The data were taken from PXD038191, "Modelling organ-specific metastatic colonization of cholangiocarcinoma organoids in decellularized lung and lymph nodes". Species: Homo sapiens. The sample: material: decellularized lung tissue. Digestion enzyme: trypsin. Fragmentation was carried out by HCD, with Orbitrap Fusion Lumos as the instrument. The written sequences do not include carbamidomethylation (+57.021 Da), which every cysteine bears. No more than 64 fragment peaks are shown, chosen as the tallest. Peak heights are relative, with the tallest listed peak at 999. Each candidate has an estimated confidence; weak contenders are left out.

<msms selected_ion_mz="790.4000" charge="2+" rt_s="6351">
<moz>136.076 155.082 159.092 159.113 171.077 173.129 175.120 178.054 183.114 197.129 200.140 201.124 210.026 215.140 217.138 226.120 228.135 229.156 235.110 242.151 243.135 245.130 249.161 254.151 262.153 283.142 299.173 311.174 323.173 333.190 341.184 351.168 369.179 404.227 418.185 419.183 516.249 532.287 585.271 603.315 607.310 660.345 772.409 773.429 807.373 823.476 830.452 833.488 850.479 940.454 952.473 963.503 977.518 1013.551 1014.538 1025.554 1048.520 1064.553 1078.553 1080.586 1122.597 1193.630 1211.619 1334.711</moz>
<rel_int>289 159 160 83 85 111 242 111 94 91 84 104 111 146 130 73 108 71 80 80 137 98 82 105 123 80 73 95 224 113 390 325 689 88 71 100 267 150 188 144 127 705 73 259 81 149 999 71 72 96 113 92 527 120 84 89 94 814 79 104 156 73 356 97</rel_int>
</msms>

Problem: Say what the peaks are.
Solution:
y1	175.120
y2	262.153
y3	333.190
y4	404.227
y5	532.287
y7	660.345
y8	773.429
y9	830.452
y10	977.518
y11	1064.553
y12	1211.619
b4	369.179
b5	516.249
b8	807.373
b11	1048.520
b4-H2O	351.168
b6-H2O	585.271
a2	155.082
a4	341.184
internal-GLG	228.135
internal-FS	235.110
internal-LGA	242.151
internal-GLGA	299.173

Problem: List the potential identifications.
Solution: [Gln->pyro-Glu]-QASVFSFGLGAQAASR
Probability: 0.99